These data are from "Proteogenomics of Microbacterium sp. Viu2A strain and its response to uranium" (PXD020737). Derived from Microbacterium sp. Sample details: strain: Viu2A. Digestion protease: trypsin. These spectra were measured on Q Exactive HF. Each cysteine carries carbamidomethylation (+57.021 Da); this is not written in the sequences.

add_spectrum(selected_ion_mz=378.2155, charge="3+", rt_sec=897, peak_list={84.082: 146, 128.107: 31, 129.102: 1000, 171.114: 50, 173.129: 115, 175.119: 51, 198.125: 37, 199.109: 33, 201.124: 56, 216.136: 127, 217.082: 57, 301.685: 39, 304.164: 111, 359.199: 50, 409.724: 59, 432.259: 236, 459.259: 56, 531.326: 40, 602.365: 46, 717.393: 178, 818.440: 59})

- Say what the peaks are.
  y3: 432.259
y6: 717.393
imm K-NH3: 84.082
b2: 216.136
int VT-CO: 173.129
y2: 304.164
y7²⁺: 409.724
y7: 818.440
int TD: 217.082
y8²⁺: 459.259
int VT: 201.124
y1: 175.119
y6²⁺: 359.199
int AV: 171.114
y5: 602.365
y4: 531.326
y5²⁺: 301.685
b2-H2O: 198.125
b2-NH3: 199.109

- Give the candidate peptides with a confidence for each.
  - SKVTDAVKER: confident

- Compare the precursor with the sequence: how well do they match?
  -0.1 ppm, based on a calculated m/z of 378.2155.